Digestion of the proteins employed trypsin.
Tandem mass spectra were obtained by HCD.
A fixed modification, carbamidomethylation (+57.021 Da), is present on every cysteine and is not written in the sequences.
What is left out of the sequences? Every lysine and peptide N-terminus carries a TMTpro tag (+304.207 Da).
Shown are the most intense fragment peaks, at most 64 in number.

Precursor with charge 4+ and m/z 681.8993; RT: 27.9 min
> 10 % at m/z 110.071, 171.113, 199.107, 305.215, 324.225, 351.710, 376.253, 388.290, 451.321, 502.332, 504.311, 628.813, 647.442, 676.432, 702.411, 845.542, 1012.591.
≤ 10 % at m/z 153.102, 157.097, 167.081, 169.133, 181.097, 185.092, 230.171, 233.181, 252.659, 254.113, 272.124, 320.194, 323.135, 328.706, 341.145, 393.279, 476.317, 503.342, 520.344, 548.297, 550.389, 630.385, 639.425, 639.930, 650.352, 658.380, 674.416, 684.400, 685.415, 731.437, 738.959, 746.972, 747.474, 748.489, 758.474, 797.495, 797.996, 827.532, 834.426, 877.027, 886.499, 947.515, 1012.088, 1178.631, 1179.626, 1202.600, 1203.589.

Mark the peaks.
451.32 (y1 +K), 550.39 (y2 +V), 647.44 (y3 +P), 324.23 (y3++), 748.49 (y4 +T), 845.54 (y5 +P), 639.43 (y6++ +K), 746.97 (y8++ +QS), 797.50 (y9++ +T), 1012.09 (y14++), 376.25 (b1 +A), 504.31 (b2 +Q), 702.41 (b4 +PT), 886.50 (b6 +PS), 827.53 (y5-H2O), 684.40 (b4-H2O), 476.32 (a2), 674.42 (a4), 157.10 (int PS-CO), 167.08 (int PS-H2O), 171.11 (int PT-CO), 181.10 (int PT-H2O), 185.09 (int PS), 199.11 (int PT), 254.11 (int PSS-H2O), 272.12 (int PSS), 502.33 (int SK-H2O), 520.34 (int SK), 305.22 (tag ion), 639.93 (y6++ iso1), 747.47 (y8++ iso1), 798.00 (y9++ iso1)

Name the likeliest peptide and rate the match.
{"AQPTPSSSATQSKPTPVK": 0.99}

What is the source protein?
WD repeat-containing protein 5 (WDR5, P61964), residues 15 to 32.